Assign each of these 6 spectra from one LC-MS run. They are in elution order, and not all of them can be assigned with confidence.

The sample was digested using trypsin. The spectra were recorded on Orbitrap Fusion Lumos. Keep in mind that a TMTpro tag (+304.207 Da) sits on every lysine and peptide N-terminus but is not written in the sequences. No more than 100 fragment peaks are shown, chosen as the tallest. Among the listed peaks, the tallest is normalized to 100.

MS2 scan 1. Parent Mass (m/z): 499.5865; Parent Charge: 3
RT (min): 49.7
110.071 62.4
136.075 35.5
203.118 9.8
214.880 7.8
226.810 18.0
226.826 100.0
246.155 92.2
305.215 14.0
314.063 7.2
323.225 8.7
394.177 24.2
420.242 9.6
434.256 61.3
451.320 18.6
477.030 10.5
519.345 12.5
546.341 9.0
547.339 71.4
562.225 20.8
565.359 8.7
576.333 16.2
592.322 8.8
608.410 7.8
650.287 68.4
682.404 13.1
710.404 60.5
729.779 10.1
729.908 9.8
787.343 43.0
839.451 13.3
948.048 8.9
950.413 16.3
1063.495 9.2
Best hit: EIYHAW[+31.9898]DAR - 0.90
Mods: dioxidation on W6
Share of listed intensity explained: 68%
Stretches of unproven order: A5-D7, A8-R9
Peak annotations: 110.071 (imm H), 136.075 (imm Y), 246.155 (y2), 305.215 (cleaved tag), 394.177 (y6++), 434.256 (b1), 519.345 (a2), 547.339 (b2), 562.225 (y4-NH3), 650.287 (y5), 682.404 (a3), 710.404 (b3), 787.343 (y6), 950.413 (y7), 1063.495 (y8)

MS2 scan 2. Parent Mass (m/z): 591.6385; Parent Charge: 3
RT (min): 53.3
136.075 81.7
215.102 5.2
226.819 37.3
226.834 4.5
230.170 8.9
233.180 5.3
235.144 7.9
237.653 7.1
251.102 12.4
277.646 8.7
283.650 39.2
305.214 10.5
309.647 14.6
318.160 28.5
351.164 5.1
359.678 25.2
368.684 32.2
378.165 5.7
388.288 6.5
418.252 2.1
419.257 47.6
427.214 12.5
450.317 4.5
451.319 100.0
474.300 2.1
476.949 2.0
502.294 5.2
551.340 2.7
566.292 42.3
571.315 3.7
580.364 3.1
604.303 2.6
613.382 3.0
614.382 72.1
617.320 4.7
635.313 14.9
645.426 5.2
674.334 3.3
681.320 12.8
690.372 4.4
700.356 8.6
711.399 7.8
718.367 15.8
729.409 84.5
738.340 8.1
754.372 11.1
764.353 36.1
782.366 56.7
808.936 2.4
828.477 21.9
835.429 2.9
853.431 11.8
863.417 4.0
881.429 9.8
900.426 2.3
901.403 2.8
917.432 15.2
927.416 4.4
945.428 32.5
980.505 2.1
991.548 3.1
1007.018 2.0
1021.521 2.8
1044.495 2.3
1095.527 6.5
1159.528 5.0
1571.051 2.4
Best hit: NM[+15.9949]S[+27.9949]TYVDYK - 0.65; else NM[+15.9949]ST[+27.9949]YVDYK - 0.20
Too few site-determining ions to place the modification firmly.
Peak annotations for the first candidate: 136.075 (imm Y), 215.102 (int VD), 305.214 (cleaved tag), 378.165 (int YVD), 419.257 (b1), 451.319 (y1), 502.294 (b2-CH4SO), 566.292 (b2), 614.382 (y2), 617.320 (b3-CH4SO), 681.320 (b3), 711.399 (y3-H2O), 718.367 (b4-CH4SO), 729.409 (y3), 754.372 (a4), 764.353 (b4-H2O), 782.366 (b4), 828.477 (y4), 881.429 (b5-CH4SO), 917.432 (a5), 927.416 (b5-H2O), 945.428 (b5), 980.505 (b6-CH4SO), 991.548 (y5), 1044.495 (b6), 1095.527 (b7-CH4SO), 1159.528 (b7)

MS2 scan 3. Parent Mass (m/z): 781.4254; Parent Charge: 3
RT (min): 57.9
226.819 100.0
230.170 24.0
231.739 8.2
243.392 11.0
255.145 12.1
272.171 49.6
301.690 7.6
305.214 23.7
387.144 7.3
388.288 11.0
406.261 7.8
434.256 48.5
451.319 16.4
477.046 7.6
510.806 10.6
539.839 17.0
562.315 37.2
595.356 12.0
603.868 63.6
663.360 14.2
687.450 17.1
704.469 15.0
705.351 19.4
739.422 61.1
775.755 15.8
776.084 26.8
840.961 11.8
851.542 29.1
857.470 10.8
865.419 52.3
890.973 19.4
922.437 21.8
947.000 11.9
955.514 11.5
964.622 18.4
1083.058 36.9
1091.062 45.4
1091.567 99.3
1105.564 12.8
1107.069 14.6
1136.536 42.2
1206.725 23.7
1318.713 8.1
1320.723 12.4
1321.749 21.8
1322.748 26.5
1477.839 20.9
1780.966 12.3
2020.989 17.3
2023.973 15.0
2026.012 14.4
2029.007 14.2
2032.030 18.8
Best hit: EQTSDGVDQNLFKPR - 0.99
Mods: only the fixed ones
Share of listed intensity explained: 54%
Taxon: Bdellovibrio bacteriovorus
Stretches of unproven order: S4-D5, P14-R15
Peak annotations: 255.145 (y2-NH3), 272.171 (y2), 305.214 (cleaved tag), 406.261 (a1), 434.256 (b1), 539.839 (y6++), 562.315 (b2), 595.356 (y7-NH3++), 603.868 (y7++), 663.360 (b3), 687.450 (y3-NH3), 704.469 (y3), 739.422 (y10++), 775.755 (parent-NH3+++), 776.084 (parent-NH3+++ 13C), 851.542 (y4), 865.419 (b5), 890.973 (y13++), 922.437 (b6), 964.622 (y5), 1136.536 (b8), 1206.725 (y7), 1321.749 (y8), 1322.748 (y8 13C), 1477.839 (y10)

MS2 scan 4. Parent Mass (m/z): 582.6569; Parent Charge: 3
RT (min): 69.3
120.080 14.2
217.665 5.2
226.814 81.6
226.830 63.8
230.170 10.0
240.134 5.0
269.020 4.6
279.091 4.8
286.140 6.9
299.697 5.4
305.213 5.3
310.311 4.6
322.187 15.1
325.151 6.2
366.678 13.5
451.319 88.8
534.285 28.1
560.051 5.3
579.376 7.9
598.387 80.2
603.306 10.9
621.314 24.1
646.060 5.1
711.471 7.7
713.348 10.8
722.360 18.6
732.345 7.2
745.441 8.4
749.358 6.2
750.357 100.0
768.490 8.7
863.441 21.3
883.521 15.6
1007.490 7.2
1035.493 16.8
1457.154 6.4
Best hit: GGDSELN[+0.9840]GLFK - 0.90
Mods: deamidation on N7
Share of listed intensity explained: 64%
Taxon: Bdellovibrio bacteriovorus
Stretches of unproven order: G1-D3
Peak annotations: 120.080 (imm F), 286.140 (int LN[+0.9840]G), 299.697 (y2++), 305.213 (cleaved tag), 451.319 (y1), 534.285 (b3), 598.387 (y2), 603.306 (b4-H2O), 621.314 (b4), 711.471 (y3), 722.360 (a5), 732.345 (b5-H2O), 750.357 (b5), 768.490 (y4), 863.441 (b6), 883.521 (y5), 1007.490 (a8), 1035.493 (b8)

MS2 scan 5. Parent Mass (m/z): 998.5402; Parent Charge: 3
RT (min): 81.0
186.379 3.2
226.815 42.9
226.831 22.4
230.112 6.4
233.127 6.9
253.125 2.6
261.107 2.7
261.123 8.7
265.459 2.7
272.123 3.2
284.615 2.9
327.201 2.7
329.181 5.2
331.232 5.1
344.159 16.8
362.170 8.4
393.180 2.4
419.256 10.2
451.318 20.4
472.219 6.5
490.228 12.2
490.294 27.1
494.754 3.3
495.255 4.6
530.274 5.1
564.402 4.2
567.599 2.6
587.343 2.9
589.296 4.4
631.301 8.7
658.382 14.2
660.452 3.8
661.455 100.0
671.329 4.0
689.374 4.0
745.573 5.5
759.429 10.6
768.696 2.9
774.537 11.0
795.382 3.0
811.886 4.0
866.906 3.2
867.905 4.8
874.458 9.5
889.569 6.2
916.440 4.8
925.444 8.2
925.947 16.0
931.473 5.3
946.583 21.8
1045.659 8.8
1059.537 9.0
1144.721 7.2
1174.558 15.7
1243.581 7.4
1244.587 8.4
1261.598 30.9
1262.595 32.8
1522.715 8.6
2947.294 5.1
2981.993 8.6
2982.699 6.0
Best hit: NAPATN[+0.9840]GGADSPYTQVVVGDIPLK - 0.99
Mods: deamidation on N6
Share of listed intensity explained: 68%
Taxon: Bdellovibrio bacteriovorus
Stretches of unproven order: G8-A9, P12-V16
Peak annotations: 230.112 (int TQ), 233.127 (int PY-CO), 261.123 (int PY), 272.123 (int VGD), 327.201 (int QVV), 329.181 (int TQV), 331.232 (y3++), 344.159 (int PYT-H2O), 362.170 (int PYT), 419.256 (b1), 451.318 (y1), 490.228 (int PYTQ), 490.294 (b2), 564.402 (y2), 587.343 (b3), 589.296 (int PYTQV), 658.382 (b4), 661.455 (y3), 759.429 (b5), 774.537 (y4), 874.458 (b6), 889.569 (y5), 931.473 (b7), 946.583 (y6), 1045.659 (y7), 1059.537 (b9), 1144.721 (y8), 1174.558 (b10), 1243.581 (b11-H2O), 1244.587 (b11-H2O 13C), 1261.598 (b11), 1262.595 (b11 13C)

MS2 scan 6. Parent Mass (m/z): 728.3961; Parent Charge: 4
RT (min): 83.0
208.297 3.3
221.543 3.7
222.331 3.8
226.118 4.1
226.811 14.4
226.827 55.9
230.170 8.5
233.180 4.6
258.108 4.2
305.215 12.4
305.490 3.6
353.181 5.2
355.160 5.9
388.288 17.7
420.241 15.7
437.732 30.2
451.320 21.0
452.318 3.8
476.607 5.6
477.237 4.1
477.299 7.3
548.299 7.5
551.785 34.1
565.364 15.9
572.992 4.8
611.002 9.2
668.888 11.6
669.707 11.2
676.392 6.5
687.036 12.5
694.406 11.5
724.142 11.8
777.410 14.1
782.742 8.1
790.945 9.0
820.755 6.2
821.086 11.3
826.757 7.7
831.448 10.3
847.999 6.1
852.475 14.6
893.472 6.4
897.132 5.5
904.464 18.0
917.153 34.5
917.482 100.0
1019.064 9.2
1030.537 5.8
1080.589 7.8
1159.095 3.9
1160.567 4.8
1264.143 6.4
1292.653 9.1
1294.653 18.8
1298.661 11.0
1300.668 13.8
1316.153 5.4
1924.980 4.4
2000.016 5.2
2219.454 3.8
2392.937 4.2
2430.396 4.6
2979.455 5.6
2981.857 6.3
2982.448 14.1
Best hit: DQAGIDKIMIDLDGTENK + a sodium ion in place of a proton (+21.982 Da) (site open) - 0.90
Peak annotations: 305.215 (cleaved tag), 420.241 (b1), 437.732 (y5++), 451.320 (y1), 548.299 (b2), 551.785 (y7++), 565.364 (y2), 668.888 (b7++), 669.707 (y12+++), 724.142 (parent-NH3++++), 790.945 (b9++), 904.464 (b6), 1019.064 (b13++)